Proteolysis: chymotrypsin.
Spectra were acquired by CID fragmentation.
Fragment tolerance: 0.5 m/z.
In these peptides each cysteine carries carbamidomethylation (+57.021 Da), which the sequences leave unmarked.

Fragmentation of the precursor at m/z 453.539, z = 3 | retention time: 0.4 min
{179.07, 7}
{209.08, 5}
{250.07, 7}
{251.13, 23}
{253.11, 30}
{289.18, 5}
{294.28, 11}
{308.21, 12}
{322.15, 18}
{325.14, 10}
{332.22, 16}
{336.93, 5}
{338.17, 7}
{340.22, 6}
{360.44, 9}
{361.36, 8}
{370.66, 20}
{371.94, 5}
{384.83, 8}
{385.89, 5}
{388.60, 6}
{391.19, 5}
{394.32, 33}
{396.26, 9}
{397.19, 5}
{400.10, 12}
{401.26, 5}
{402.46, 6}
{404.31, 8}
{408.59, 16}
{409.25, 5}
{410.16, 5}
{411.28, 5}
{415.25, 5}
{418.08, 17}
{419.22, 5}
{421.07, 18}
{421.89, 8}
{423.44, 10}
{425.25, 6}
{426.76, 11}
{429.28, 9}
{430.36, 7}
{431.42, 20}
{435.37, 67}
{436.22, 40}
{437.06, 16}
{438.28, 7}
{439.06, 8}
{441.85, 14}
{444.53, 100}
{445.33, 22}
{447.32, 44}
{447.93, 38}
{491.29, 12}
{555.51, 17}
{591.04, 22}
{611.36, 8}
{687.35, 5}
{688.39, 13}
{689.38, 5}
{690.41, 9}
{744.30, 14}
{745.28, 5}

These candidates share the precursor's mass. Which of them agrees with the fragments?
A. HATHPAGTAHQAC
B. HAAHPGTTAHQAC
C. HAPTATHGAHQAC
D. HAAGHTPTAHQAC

A - HATHPAGTAHQAC. How many b and y ions does each candidate match? 13 for A, 11 for B, 8 for C and 9 for D.

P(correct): 0.99
Labelled peaks:
  179.07 y1
  209.08 b2
  250.07 y2
  308.21 b6++
  394.32 b12+++
  429.28 b4-H2O
  447.32 b4
  491.29 b10++
  555.51 b11++
  591.04 b12++
  611.36 y12++
  687.35 y6
  744.30 y7
  745.28 y7 13C